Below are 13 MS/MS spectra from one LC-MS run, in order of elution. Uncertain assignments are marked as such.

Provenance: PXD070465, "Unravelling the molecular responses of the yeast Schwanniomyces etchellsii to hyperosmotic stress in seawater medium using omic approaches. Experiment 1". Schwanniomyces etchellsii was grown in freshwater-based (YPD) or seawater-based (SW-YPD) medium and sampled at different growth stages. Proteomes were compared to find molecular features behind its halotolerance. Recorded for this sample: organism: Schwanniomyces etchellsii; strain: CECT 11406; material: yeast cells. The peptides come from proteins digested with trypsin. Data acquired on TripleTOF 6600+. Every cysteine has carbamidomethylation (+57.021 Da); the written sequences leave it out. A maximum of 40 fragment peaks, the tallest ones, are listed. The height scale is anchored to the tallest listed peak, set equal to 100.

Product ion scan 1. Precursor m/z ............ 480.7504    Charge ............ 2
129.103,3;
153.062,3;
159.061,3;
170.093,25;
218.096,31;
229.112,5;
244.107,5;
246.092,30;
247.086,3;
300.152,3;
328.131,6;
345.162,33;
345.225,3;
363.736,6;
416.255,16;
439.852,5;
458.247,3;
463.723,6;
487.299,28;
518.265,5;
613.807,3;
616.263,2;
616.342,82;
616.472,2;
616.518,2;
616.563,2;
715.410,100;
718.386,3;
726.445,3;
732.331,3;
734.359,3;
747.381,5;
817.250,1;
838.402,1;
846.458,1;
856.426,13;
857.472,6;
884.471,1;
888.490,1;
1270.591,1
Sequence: NMVEAAAVR [0.99]
Mods: none
Monoisotopic mass: 959.4859 Da
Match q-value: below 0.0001
Precursor neutral mass: 959.486 Da
Order not shown by the fragments: A7-R9
Annotation: a2 (218.096), b2 (246.092), b3-NH3 (328.131), b3 (345.162), y3 (345.225), y4 (416.255), y5 (487.299), y6 (616.342), y7 (715.410), y8 (846.458)

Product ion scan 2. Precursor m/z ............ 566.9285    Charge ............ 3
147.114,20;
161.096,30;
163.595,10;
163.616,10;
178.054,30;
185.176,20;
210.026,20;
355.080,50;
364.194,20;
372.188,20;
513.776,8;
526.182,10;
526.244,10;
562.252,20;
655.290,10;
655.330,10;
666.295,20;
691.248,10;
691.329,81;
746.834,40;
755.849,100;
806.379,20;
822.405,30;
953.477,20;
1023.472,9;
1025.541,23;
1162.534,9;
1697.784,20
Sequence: STETEKEDLNEFEK [0.90]
Mods: none
Monoisotopic mass: 1697.7632 Da
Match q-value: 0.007
Precursor neutral mass: 1697.764 Da
Order not shown by the fragments: T4-K6, E7-E13
Annotation: y1 (147.114), y11^2 (691.329), y12^2 (755.849), y13^2 (806.379), y8 (1023.472)

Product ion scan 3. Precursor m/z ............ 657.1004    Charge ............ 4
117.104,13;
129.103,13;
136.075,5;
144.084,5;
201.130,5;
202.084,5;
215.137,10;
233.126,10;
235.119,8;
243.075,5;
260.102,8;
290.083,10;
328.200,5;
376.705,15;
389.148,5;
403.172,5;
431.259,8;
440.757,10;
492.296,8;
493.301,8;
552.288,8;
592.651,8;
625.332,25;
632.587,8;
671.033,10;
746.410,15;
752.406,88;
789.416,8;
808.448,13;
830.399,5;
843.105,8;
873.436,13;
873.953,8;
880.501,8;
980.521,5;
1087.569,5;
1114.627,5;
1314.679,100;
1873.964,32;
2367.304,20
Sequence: VCEILDKNRPQSAPHKPYVAFR [0.90]
Mods: only the fixed ones
Monoisotopic mass: 2624.3646 Da
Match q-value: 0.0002
Precursor neutral mass: 2624.372 Da
Order not shown by the fragments: V1-C2, D6-A13, P14-H15, P17-Y18, V19-R22
Annotation: Y immonium (136.075), int PH (235.119), b2 (260.102), y6^2 (376.705), b3 (389.148), y7^2 (440.757), y4 (492.296), b16^3 (625.332), y17^3 (671.033), y19^3 (746.410), y6 (752.406), y20^3 (789.416), b15^2 (873.436), y7 (880.501), y9 (1114.627), b16 (1873.964)

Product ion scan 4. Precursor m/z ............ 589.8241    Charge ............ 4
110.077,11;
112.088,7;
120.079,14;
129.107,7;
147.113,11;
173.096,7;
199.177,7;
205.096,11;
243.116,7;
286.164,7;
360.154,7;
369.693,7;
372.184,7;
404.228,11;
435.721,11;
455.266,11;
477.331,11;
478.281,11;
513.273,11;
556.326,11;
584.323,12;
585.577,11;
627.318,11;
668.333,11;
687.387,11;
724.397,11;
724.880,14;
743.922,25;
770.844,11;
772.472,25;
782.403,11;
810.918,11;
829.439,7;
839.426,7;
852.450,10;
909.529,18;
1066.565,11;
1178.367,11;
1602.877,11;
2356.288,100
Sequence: LRENNKDLVDHIHAVSIGPTK [0.90]
Mods: none
Monoisotopic mass: 2355.2659 Da
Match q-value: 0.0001
Precursor neutral mass: 2355.267 Da
Order not shown by the fragments: L1-N4, K6-D7, V9-I12, A14-T20
Annotation: R-NH3 immonium (112.088), y1 (147.113), b6-NH3^2 (369.693), b7^2 (435.721), y9^2 (455.266), b4 (513.273), precursor-NH3^4 (585.577), b5 (627.318), y13^2 (687.387), b12^2 (724.397), y14^2 (743.922), y8 (772.472), y9 (909.529), precursor (2356.288)

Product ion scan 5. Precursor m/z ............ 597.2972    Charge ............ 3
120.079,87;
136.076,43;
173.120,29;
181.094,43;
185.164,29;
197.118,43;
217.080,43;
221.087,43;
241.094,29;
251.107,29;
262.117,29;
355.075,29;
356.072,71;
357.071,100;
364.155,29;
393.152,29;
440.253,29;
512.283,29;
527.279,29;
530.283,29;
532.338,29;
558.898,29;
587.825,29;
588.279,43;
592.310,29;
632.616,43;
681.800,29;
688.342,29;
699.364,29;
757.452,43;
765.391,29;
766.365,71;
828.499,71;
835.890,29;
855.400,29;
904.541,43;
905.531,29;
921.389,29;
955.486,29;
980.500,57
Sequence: MFNITVENPEGADKPK [0.60]
Precursor neutral mass: 1788.870 Da
Annotation: F immonium (120.079), b3 (393.152), y11^2 (592.310), b6-H2O (688.342), y13^2 (699.364), y9 (955.486)

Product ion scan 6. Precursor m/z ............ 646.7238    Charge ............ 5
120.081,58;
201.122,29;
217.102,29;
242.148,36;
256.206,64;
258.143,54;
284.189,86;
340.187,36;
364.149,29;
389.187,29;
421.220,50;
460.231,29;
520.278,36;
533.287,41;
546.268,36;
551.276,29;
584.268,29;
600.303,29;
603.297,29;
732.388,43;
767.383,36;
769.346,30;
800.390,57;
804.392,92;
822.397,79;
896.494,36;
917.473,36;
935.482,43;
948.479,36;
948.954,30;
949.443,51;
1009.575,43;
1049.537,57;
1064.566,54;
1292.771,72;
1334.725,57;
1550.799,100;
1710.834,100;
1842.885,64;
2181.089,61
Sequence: DKYIQSSINPEINQSDVVHLGENEVHHK [0.90]
Mods: none
Monoisotopic mass: 3228.5800 Da
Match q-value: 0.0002
Precursor neutral mass: 3228.583 Da
Order not shown by the fragments: D1-I4, Q5-S7, P10-Q14, S15-V18, H19-L20, G21-K28
Annotation: int PEI (340.187), b3-H2O (389.187), b4 (520.278), y10^2 (600.303), y14^2 (800.390), b7-H2O (804.392), b7 (822.397), b8-H2O (917.473), b8 (935.482), y8 (949.443), b9 (1049.537), y15-NH3 (1710.834), y19 (2181.089)

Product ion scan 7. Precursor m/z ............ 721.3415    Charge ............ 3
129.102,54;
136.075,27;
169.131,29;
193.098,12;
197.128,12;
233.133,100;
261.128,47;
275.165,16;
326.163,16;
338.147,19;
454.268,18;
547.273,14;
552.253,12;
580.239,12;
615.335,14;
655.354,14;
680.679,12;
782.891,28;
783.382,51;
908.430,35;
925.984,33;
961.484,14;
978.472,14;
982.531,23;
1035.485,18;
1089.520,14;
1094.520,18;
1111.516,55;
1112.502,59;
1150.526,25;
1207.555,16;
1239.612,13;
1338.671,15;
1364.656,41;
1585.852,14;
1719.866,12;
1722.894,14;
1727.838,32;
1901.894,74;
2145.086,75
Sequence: M[Oxidation]LSSYPEVKPFFNESDQK [0.90]
Mods: oxidation on M1
Monoisotopic mass: 2161.0038 Da
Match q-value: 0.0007
Precursor neutral mass: 2161.003 Da
Order not shown by the fragments: M1-L2, P6-E7, P10-K18
Annotation: y1-H2O (129.102), Y immonium (136.075), b2-CH4SO (197.128), a2 (233.133), b2 (261.128), int PEVK (454.268), b5-H2O (580.239), y13^2 (782.891), y9 (1111.516), y10 (1239.612), y11 (1338.671), y14 (1727.838), y16 (1901.894)

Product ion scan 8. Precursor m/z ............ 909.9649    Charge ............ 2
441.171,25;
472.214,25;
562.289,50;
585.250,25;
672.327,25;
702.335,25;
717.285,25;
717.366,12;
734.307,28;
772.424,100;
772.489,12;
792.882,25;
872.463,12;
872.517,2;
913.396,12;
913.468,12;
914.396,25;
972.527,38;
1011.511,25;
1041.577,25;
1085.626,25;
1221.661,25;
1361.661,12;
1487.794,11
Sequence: QANGSFELTVPLPSSSGK [0.60]
Precursor neutral mass: 1817.915 Da
Annotation: b5-NH3 (441.171), y6 (562.289), b7-NH3 (717.285), b7 (734.307), y8 (772.424), y10 (972.527), y11 (1085.626), y15-H2O (1487.794)

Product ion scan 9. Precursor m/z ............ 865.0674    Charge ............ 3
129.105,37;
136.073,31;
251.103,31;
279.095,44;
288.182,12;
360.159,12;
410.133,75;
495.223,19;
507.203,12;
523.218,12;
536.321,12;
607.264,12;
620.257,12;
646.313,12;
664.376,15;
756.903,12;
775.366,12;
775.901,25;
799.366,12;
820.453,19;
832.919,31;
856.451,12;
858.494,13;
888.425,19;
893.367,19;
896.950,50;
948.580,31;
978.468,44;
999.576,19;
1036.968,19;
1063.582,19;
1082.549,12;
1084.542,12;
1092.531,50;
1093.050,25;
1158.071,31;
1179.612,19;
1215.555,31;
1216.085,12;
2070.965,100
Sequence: YDMIDYQDASNVDDKGVQFTIR [0.99]
Mods: none
Monoisotopic mass: 2592.1802 Da
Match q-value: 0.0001
Precursor neutral mass: 2592.180 Da
Order not shown by the fragments: D8-D13, G16-V17, F19-R22
Annotation: Y immonium (136.073), a2 (251.103), b2 (279.095), int DMI (360.159), b3 (410.133), a4 (495.223), b4 (523.218), y4 (536.321), y5 (664.376), y7 (820.453), y15^2 (832.919), y16-NH3^2 (888.425), y16^2 (896.950), y8 (948.580), y17^2 (978.468), y9 (1063.582), y19^2 (1092.531), y20^2 (1158.071), y21^2 (1215.555), y18 (2070.965)

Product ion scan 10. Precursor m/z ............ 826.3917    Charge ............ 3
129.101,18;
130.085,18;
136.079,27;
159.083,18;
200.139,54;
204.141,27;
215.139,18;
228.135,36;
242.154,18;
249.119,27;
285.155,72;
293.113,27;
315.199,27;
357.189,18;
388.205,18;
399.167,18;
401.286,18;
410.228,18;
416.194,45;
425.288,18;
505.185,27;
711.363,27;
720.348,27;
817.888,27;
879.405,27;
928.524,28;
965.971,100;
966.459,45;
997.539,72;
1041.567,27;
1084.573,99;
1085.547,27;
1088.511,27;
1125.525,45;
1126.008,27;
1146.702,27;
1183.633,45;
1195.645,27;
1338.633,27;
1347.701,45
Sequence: NLGMMPLDGSDYVSPDTTSHVLK [0.90]
Mods: none
Monoisotopic mass: 2476.1614 Da
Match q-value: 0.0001
Precursor neutral mass: 2476.153 Da
Order not shown by the fragments: N1-L2, P6-Y12, P15-K23
Annotation: y1-H2O (129.101), y1-NH3 (130.085), a2 (200.139), b2 (228.135), b3 (285.155), b4-NH3 (399.167), b4 (416.194), y18^2 (965.971), y9 (997.539), y10 (1084.573), y20-NH3^2 (1088.511), y21^2 (1125.525), y11 (1183.633)

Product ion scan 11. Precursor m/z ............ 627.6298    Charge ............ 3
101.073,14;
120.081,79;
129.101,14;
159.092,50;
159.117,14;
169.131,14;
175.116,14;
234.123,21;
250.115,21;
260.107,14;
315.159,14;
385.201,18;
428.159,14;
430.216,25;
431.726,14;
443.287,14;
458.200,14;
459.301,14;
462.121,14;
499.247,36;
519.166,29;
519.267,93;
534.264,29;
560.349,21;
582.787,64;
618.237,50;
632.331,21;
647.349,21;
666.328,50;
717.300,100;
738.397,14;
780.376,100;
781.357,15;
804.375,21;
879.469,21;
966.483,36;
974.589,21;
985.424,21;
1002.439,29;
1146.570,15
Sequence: VGDWCVPTSVNFGTWR [0.99]
Mods: only the fixed ones
Monoisotopic mass: 1879.8676 Da
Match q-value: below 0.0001
Precursor neutral mass: 1879.868 Da
Order not shown by the fragments: V1-W4, G13-W15
Annotation: F immonium (120.081), a2 (129.101), W immonium (159.092), y1 (175.116), int CV (260.107), b4 (458.200), int PTSVN (499.247), int GDWC (519.166), y4 (519.267), y9^2 (534.264), y10^2 (582.787), b5 (618.237), y11^2 (632.331), y5 (666.328), b6 (717.300), y6 (780.376), y8 (966.483), b9 (1002.439), y10-H2O (1146.570)

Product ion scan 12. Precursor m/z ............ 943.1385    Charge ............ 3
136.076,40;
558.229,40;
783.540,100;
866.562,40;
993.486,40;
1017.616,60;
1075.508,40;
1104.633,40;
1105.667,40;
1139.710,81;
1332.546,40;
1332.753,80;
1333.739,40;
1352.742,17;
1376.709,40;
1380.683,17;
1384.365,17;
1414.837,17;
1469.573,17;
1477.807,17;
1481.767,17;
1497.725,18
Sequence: VDVDEFGELAQEYEVSSM[Oxidation]PTVLLLK [0.60]
Precursor neutral mass: 2826.394 Da
Annotation: Y immonium (136.076), y7 (783.540), y9 (1017.616), b10 (1075.508), y10 (1104.633), y11-CH4SO (1139.710), y12 (1332.753), y13-H2O (1477.807)

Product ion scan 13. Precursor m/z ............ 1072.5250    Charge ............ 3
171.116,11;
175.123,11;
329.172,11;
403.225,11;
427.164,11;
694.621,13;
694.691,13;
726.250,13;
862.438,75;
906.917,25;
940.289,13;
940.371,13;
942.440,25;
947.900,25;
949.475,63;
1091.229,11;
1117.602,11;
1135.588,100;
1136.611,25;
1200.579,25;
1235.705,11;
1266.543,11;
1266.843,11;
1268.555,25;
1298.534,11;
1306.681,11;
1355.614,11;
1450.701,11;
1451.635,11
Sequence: ALSDLDDAHMAQSIVEDVAVSVSPFASPSTR [0.60]
Precursor neutral mass: 3214.553 Da
Annotation: y8 (862.438), y9 (949.475), y11 (1135.588), b12 (1268.555), b13 (1355.614), b14-NH3 (1451.635)